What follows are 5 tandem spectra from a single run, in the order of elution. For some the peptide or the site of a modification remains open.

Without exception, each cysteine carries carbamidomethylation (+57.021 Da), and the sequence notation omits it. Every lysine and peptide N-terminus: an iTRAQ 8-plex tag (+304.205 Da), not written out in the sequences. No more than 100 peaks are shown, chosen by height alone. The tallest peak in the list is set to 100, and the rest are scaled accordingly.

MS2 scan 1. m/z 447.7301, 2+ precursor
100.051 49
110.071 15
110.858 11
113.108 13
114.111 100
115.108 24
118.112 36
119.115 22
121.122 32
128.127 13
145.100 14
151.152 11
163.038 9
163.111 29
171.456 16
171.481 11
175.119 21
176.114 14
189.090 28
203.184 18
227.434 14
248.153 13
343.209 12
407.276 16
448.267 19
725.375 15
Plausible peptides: none found
Neutral mass: 893.446 Da

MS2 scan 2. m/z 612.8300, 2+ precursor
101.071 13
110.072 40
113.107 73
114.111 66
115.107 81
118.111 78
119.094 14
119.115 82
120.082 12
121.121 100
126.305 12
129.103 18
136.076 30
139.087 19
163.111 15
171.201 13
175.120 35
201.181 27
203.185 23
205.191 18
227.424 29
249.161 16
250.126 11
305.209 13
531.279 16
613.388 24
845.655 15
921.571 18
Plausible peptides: no reliable match
Neutral mass: 1223.645 Da

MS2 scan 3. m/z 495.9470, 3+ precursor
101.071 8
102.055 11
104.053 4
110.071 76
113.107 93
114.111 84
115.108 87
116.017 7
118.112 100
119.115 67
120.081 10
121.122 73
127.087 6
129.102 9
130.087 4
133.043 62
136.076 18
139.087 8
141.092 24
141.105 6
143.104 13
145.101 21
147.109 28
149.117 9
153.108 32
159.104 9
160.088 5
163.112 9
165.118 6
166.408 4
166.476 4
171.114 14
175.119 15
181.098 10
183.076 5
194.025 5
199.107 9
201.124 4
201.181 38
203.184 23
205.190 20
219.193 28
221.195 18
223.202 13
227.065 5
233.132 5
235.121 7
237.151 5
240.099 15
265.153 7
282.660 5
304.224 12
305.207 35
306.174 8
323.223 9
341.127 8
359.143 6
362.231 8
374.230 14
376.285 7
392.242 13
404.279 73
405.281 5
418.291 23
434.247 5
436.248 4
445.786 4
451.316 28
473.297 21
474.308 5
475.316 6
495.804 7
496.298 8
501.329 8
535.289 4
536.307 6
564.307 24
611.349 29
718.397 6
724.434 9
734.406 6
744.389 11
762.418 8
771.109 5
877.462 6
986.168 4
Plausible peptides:
#1 VCPTICK: favoured, 65%
Neutral mass: 1484.819 Da
Fragment assignments: 113.107 reporter; 114.111 reporter; 115.108 reporter; 118.112 reporter; 119.115 reporter; 121.122 reporter; 133.043 C(cam) immonium; 306.174 y2++; 376.285 a1; 404.279 b1; 405.281 b1 iso1; 451.316 y1; 536.307 a2; 564.307 b2; 611.349 y2; 724.434 y3; 744.389 b4-H2O; 762.418 b4

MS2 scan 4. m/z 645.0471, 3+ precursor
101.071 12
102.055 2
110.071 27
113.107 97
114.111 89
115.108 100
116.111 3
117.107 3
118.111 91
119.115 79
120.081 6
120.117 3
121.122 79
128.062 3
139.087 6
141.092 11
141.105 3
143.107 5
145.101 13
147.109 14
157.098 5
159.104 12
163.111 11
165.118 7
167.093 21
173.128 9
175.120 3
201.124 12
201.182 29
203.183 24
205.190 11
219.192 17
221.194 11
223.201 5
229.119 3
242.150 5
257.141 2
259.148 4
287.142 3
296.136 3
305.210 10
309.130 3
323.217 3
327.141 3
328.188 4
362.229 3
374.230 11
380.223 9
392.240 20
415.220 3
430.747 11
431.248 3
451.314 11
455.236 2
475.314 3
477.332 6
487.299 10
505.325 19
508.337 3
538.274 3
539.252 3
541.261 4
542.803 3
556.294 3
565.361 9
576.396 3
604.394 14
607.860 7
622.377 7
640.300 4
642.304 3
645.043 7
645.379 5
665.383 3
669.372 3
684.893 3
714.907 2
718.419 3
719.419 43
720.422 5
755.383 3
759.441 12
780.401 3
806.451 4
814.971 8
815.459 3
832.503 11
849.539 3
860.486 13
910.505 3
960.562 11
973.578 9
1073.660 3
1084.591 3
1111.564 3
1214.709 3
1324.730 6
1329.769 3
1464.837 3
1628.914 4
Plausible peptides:
#1 RQPSSIQLVGFQLR: uncertain, 60%
Neutral mass: 1932.119 Da
Fragment assignments: 101.071 Q immonium; 113.107 reporter; 114.111 reporter; 115.108 reporter; 116.111 reporter; 117.107 reporter; 118.111 reporter; 119.115 reporter; 120.117 reporter; 121.122 reporter; 175.120 y1; 430.747 b5++; 431.248 b5++ iso1; 487.299 b6++; 542.803 b7-NH3++; 607.860 b8++; 645.043 prec+++; 645.379 prec+++ iso1; 719.419 y6; 720.422 y6 iso1; 759.441 b11++; 832.503 y7; 860.486 b5; 960.562 y8; 973.578 b6; 1073.660 y9; 1084.591 b7-NH3; 1214.709 b8; 1628.914 b12-NH3

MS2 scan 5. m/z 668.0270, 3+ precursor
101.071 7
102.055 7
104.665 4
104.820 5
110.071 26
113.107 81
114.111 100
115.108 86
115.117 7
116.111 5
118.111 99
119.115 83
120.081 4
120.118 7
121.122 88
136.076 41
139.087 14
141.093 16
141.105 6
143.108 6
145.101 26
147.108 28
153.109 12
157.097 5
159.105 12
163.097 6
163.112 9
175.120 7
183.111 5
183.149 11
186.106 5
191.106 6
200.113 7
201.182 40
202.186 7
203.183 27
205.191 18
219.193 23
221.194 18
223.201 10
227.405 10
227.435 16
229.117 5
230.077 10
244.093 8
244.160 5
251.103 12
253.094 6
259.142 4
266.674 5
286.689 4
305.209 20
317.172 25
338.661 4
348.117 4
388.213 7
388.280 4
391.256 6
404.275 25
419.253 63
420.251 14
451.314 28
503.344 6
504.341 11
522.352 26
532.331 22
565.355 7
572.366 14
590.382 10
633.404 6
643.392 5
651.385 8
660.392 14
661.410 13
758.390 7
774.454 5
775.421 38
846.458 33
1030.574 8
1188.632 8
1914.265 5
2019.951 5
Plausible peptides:
#1 NIQDALNDYEAK: secure, 99%
Cleavages seen: 8 of 11
Neutral mass: 2001.059 Da
Stretches of unproven order: L6-Y9
Fragment assignments: 101.071 Q immonium; 102.055 E immonium; 113.107 reporter; 114.111 reporter; 115.108 reporter; 115.117 reporter; 116.111 reporter; 118.111 reporter; 119.115 reporter; 120.118 reporter; 121.122 reporter; 136.076 Y immonium; 305.209 tag ion; 391.256 a1; 419.253 b1; 451.314 y1; 504.341 a2; 522.352 y2; 532.331 b2; 651.385 y3; 660.392 b3; 758.390 b4-NH3; 775.421 b4; 846.458 b5

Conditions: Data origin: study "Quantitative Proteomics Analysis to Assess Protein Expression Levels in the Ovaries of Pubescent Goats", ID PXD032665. The biological material was derived from Capra hircus. Conditions of this sample: strain: Anhui white goat; material: ovary; itraq mix: prepubertal and pubertal ovaries. Protein digestion was performed with trypsin. Which instrument? Q Exactive HF.